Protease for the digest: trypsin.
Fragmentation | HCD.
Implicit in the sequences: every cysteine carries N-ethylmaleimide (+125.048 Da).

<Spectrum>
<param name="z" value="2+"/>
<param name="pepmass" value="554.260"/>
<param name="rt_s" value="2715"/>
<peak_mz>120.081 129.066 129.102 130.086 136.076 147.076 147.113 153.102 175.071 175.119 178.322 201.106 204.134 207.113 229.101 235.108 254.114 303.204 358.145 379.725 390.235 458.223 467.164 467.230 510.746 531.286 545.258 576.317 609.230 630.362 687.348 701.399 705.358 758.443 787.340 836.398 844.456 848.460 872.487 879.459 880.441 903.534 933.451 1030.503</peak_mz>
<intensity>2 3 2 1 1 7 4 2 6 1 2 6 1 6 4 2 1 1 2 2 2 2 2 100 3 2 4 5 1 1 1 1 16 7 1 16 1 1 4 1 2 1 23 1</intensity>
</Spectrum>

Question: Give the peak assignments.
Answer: 129.102 = y1-H2O | 130.086 = y1-NH3 | 147.076 = a2 | 147.113 = y1 | 175.071 = b2 | 201.106 = int. PM-CO | 229.101 = int. PM | 254.114 = b3-H2O | 303.204 = y3 | 358.145 = int. PME | 390.235 = y4 | 458.223 = y8-H2O 2+ | 467.230 = y8 2+ | 510.746 = y9 2+ | 545.258 = precursor-H2O 2+ | 576.317 = y5 | 687.348 = y6-H2O | 705.358 = y6 | 836.398 = y7 | 933.451 = y8

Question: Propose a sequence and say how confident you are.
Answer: SSPMEWSGVK
ID confidence: confident

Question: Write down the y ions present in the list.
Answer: y1, y3, y4, y5, y6, y7, y8 and y9.

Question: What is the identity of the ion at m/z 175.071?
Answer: The annotation at m/z 175.071 is b2, which stands for the first 2 residues (SS), charge 1+.